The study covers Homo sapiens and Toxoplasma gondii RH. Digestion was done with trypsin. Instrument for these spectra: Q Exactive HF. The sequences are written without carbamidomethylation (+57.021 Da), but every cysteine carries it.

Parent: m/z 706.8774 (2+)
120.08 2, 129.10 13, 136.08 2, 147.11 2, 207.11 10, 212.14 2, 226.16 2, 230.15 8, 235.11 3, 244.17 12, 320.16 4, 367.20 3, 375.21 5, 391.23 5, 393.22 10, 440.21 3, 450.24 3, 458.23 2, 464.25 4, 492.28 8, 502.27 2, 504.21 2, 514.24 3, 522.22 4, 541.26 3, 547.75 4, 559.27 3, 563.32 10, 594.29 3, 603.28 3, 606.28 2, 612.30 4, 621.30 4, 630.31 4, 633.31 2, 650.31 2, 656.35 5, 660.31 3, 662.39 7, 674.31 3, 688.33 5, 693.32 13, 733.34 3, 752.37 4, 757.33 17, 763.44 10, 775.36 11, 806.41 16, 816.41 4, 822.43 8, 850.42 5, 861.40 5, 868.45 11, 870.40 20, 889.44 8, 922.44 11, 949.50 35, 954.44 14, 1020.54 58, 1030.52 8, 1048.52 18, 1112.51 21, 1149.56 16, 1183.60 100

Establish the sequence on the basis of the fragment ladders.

Precursor neutral mass is 1411.740 Da (m/z 706.8774, charge state 2+).

y ladder, read from the C-terminal end, beginning with water plus a proton (19.018):
y1 147.11: +128.09 = K
y2 244.17: +97.06 = P
y3 391.23: +147.06 = F
y4 492.28: +101.05 = T
y5 563.32: +71.04 = A
y6 662.39: +99.07 = V
y7 763.44: +101.05 = T
y ion 949.50: +186.06 = a gap that fits W, or A + D, or E + G (order open)
y ion 1020.54: +71.04 = A
y ion 1183.60: +163.06 = Y
From the last y ion to the whole peptide (MH+): 229.15 = a gap that fits K + T (order open)

Starting from a proton (1.007), the b series reads from the N-terminus:
b2 230.15: +229.14 = a gap that fits K + T (order open)
b3 393.22: +163.07 = Y
b4 464.25: +71.03 = A
b ion 650.31: +186.06 = a gap that fits W, or A + D, or E + G (order open)

Putting the steps together: {229.14}YA{186.06}TVATFPK. This is not a full sequence.

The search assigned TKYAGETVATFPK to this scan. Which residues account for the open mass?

Gap 229.14 -> TK (229.143)
Gap 186.06 -> GE (186.064)
Its calculated mass is 1411.735 Da, and the precursor gives 1411.740.

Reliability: confident
Assigned peaks:
ion	m/z
immonium F	120.08
y(1)-H2O	129.10
immonium Y	136.08
y(1)	147.11
b(2)-H2O	212.14
y(2)-H2O	226.16
b(2)	230.15
y(2)	244.17
int. ATF	320.16
b(3)-H2O	375.21
y(3)	391.23
b(3)	393.22
b(4)	464.25
y(4)	492.28
y(5)	563.32
b(6)	650.31
y(12)²⁺	656.35
y(6)	662.39
y(7)	763.44
y(9)	949.50
y(10)	1020.54
y(11)	1183.60
Further peaks fit a co-eluting peptide: SFGTM(ox)INEM(ox)GYK, 2+, precursor 705.31. Ions: b(2) 235.11, y(3) 367.20, y(4) 514.24, y(6) 757.33, y(7) 870.40